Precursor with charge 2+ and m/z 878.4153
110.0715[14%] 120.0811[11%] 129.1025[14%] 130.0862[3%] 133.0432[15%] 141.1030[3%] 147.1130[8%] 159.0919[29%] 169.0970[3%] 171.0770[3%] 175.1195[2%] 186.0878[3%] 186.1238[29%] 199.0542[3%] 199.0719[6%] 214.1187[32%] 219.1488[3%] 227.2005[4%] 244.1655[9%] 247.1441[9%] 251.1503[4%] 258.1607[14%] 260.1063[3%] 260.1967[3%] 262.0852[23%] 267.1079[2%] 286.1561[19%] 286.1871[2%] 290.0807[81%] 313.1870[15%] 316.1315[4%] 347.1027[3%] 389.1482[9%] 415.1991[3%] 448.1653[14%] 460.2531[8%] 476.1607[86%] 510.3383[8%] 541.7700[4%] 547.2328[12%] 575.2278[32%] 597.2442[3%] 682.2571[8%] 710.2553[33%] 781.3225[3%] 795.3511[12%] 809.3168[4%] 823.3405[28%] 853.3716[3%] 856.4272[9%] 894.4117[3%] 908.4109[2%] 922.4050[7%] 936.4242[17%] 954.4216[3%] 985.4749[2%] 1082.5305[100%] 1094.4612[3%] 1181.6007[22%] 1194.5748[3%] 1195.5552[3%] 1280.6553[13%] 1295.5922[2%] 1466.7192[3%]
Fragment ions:
110.07 immonium H
129.10 y1-18
130.09 y1-17
133.04 a1
147.11 y1
159.09 immonium W
251.15 int HI
258.16 int WV-28
260.20 y2
262.09 a2
267.11 int EH
286.16 int WV
290.08 b2
316.13 int EW
347.10 int EGC[+57.0215]
415.20 int EWV
448.17 a3
476.16 b3
510.34 y4
541.77 y9^2
547.23 a4
575.23 b4
710.26 int PEGC[+57.0215]EH
856.43 y7
985.47 y8
1082.53 y9
1181.60 y10
1280.66 y11
Ranking:
#1 C[+57.0215]EWVVPEGC[+57.0215]EHILK 99%
Precursor error: +2.3 ppm | Matched intensity: 68% | Bonds covered: 9 of 13 | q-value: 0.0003 | Measured neutral mass: 1754.816 Da

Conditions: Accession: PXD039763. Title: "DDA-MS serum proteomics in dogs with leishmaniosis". Sample species: Canis lupus familiaris. Recorded for this sample: material: serum; extract: SCX elution 100 mM NH4HCO3. Proteins were cut into peptides with trypsin. Measured on Q Exactive.